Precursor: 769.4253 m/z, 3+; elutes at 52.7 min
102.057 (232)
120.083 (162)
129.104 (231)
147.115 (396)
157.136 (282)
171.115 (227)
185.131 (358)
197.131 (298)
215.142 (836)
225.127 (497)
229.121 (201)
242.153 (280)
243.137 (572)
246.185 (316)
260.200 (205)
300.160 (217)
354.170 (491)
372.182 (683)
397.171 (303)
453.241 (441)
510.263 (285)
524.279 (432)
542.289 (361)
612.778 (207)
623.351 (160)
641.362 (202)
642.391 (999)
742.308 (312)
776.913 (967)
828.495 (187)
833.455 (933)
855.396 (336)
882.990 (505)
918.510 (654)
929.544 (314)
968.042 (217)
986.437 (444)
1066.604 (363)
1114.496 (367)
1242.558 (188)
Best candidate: ELEVAVLGNSDIHTSVPGEIVK, probability 99%
Modified residues: none
Elemental formula: C101H168N26O35
Precursor error: +16.3 ppm
Explained intensity: 76%
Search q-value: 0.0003
Protein's organism: Carnobacterium divergens
Observed mass: 2305.254 Da
Order not shown by the fragments: E1-L2, G8-I12, S15-V16, P17-I20
Fragment annotation:
102.057 a1
129.104 y1-18
147.115 y1
171.115 int VA
197.131 int VP
215.142 a2
225.127 b2-18
229.121 int EV
243.137 b2
246.185 y2
300.160 int EVA
354.170 b3-18
372.182 b3
453.241 b4-18
524.279 b5-18
542.289 b5
623.351 b6-18
641.362 b6
642.391 y6
776.913 y15(2+)
828.495 y8
833.455 y16(2+)
882.990 y17(2+)
918.510 y18(2+)
929.544 y9
968.042 y19(2+)
1066.604 y10

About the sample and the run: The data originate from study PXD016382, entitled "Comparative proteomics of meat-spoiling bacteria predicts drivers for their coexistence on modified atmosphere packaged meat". Digestion enzyme: trypsin. Acquisition details: instrument Q Exactive HF-X, fragmentation HCD.